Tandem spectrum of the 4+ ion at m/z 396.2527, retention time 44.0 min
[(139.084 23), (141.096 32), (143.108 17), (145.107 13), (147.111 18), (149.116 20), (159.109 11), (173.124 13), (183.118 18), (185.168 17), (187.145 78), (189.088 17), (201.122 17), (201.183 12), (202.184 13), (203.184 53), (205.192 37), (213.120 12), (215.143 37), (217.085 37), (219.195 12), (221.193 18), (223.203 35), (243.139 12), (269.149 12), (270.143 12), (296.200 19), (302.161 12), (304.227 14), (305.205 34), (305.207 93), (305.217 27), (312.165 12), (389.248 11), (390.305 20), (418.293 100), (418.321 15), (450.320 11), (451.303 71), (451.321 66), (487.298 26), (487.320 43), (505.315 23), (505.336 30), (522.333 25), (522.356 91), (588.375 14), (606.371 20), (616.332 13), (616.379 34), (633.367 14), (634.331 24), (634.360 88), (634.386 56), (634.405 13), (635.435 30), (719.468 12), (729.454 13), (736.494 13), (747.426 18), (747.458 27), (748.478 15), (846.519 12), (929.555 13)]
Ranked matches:
* (+304.21)-LSEIVTLAK(+304.21)	0.99
Molecular formula: C58[13C]14H128N16[15N]2O20
Calculated monoisotopic mass: 1580.9963 Da
Matched intensity: 33%
Bonds covered: 8 of 8
Measured neutral mass: 1580.982 Da
Fragment annotation: {"a1": 390.305, "b1": 418.293, "y1": 451.321, "b2-H2O": 487.320, "b2": 505.336, "y2": 522.356, "a3": 606.371, "b3": 634.360, "y3": 635.435, "y4-NH3": 719.468, "b4-H2O": 729.454, "y4": 736.494, "b4": 747.458, "b5": 846.519, "b6-H2O": 929.555}

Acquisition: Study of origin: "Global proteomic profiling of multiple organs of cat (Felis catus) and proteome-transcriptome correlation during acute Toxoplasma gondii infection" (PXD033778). The sample originates from Felis catus. The enzyme used for digestion was trypsin. MS instrument: TripleTOF 5600.